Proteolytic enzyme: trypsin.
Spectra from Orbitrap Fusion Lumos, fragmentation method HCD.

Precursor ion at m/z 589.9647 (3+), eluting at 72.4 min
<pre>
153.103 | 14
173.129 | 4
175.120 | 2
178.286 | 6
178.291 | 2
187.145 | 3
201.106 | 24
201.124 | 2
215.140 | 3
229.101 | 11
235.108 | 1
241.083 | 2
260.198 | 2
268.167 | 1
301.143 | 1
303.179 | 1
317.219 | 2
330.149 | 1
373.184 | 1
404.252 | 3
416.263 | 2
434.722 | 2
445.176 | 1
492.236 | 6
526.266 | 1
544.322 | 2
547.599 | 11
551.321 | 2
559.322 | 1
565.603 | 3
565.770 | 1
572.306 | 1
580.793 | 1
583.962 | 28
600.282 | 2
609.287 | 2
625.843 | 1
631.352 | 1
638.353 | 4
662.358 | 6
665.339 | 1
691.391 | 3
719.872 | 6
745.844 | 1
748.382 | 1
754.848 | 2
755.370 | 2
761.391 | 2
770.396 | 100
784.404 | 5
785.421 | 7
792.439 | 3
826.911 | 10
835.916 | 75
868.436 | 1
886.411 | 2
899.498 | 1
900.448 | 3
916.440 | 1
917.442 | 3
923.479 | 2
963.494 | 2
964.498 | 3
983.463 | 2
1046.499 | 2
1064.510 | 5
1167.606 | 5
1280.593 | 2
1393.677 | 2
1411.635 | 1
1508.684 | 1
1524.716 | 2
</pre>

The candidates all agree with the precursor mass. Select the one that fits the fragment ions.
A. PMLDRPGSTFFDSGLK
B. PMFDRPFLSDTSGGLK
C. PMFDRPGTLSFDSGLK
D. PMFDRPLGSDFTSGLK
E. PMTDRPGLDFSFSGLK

E: PMTDRPGLDFSFSGLK. Count of matched b and y ions: 8 for A, 7 for B, 8 for C, 8 for D and 24 for E.

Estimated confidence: confident
Assigned peaks: 770.396 = y14^2+, 835.916 = y15^2+, 583.962 = parent-H2O^3+, 201.106 = a2, 229.101 = b2, 826.911 = y15-H2O^2+, 785.421 = y7, 719.872 = y13^2+, 662.358 = y12^2+, 492.236 = b9^2+, 1167.606 = y11, 638.353 = y6, 404.252 = y4, 900.448 = y8, 761.391 = y14-H2O^2+, 317.219 = y3, 754.848 = b14^2+, 983.463 = b9, 609.287 = b11^2+, 551.321 = y5, 260.198 = y2, 600.282 = b11-H2O^2+, 434.722 = b8^2+, 373.184 = internal-TDR, 1508.684 = b14, 235.108 = internal-FS, 565.770 = b10^2+, 330.149 = b3, 868.436 = b8, 301.143 = b5^2+, 268.167 = internal-PGL, 445.176 = b4, 745.844 = b14-H2O^2+